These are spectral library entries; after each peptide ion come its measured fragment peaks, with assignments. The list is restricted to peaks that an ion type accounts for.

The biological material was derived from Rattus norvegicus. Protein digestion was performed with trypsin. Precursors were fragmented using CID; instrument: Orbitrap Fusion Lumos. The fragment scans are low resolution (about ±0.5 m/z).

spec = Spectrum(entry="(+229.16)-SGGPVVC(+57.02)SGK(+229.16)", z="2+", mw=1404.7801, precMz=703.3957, ms2=[(289.23, 54, "a1+"), (317.21, 180, "b1+"), (374.16, 165, "b2+"), (376.30, 131, "y1+"), (403.23, 81, "a3+"), (431.24, 317, "b3+"), (433.29, 197, "y2+"), (520.32, 397, "y3+"), (528.34, 48, "b4+"), (599.36, 303, "a5+"), (627.34, 716, "b5+"), (663.32, 56, "y4-NH3+"), (680.41, 999, "y4+"), (681.41, 78, "y4+ isotope"), (694.46, 693, "precursor-H2O++"), (726.45, 594, "b6+"), (727.42, 33, "b6+ isotope"), (779.44, 616, "y5+"), (858.47, 69, "a7+"), (878.50, 66, "y6+"), (886.48, 277, "b7+"), (945.53, 34, "a8+"), (973.52, 125, "b8+"), (974.40, 34, "b8+ isotope"), (975.53, 537, "y7+"), (976.51, 47, "y7+ isotope"), (1030.54, 114, "b9+"), (1032.57, 287, "y8+"), (1089.60, 499, "y9+"), (1090.63, 34, "y9+ isotope")])
How sure: 0.99

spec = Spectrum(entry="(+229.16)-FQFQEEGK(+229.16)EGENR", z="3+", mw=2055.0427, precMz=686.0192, ms2=[(272.15, 71, "y2-NH3+"), (289.18, 220, "y2+"), (377.21, 70, "b1+"), (475.19, 182, "y4+"), (505.27, 127, "b2+"), (509.77, 338, "y7++"), (574.35, 247, "y8++"), (638.80, 62, "y9++"), (652.44, 108, "b3+"), (680.26, 413, "precursor-H2O+++"), (726.83, 140, "b8++"), (780.44, 75, "b4+"), (791.51, 448, "b9++"), (819.99, 134, "b10++"), (840.46, 209, "y12++"), (884.55, 999, "b11++"), (909.47, 199, "b5+"), (941.14, 586, "b12++"), (1038.54, 156, "b6+")])
How sure: 0.99

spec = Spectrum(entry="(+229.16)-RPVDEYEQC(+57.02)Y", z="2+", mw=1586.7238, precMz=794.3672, ms2=[(324.13, 76, "y2-H2O+"), (342.07, 155, "y2+"), (386.29, 205, "b1+"), (413.77, 70, "b5++"), (452.11, 114, "y3-H2O+"), (470.19, 79, "y3+"), (559.80, 395, "b7++"), (565.24, 48, "b3-NH3+"), (582.35, 92, "b3+"), (599.39, 44, "y4+"), (623.76, 467, "b8++"), (680.41, 81, "b4-NH3+"), (697.41, 999, "b4+"), (703.82, 762, "b9++"), (762.21, 78, "y5+"), (785.61, 477, "precursor-H2O++"), (809.45, 71, "b5-NH3+"), (826.44, 141, "b5+"), (891.29, 107, "y6+"), (961.60, 42, "a6+"), (972.46, 57, "b6-NH3+"), (989.49, 168, "b6+"), (1101.52, 62, "b7-NH3+"), (1118.59, 489, "b7+"), (1202.53, 141, "y9+"), (1218.60, 52, "a8+"), (1229.64, 61, "b8-NH3+"), (1246.66, 383, "b8+")])
How sure: 0.99

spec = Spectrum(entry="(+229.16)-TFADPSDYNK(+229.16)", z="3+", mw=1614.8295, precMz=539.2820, ms2=[(327.29, 413, "y3++"), (376.24, 650, "y1+"), (377.28, 48, "y1+ isotope"), (381.24, 117, "b5++"), (384.67, 173, "y4++"), (424.85, 124, "b6++"), (473.33, 417, "b7-H2O++"), (476.85, 425, "y6++"), (482.24, 194, "b7++"), (490.31, 999, "y2+"), (491.26, 129, "y2+ isotope"), (521.21, 479, "a3+"), (533.29, 891, "precursor-H2O+++"), (563.67, 443, "b8++"), (611.93, 112, "b9-H2O++"), (620.86, 140, "b9++"), (653.33, 259, "y3+"), (664.34, 716, "b4+"), (665.28, 128, "b4+ isotope"), (768.32, 78, "y4+"), (848.40, 200, "b6+"), (849.37, 66, "b6+ isotope"), (963.41, 712, "b7+"), (964.38, 189, "b7+ isotope")])
How sure: 0.99

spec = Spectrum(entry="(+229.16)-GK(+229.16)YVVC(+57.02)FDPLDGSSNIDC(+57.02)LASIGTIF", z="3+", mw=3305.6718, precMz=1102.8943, ms2=[(714.60, 240, "b8++"), (877.05, 216, "b11++"), (992.72, 104, "b14++"), (1243.70, 131, "b18++"), (1300.37, 200, "b19++"), (1336.03, 523, "b20++"), (1370.36, 163, "b21-H2O++"), (1436.05, 999, "b22++"), (1506.07, 468, "b24-H2O++")])
How sure: 0.99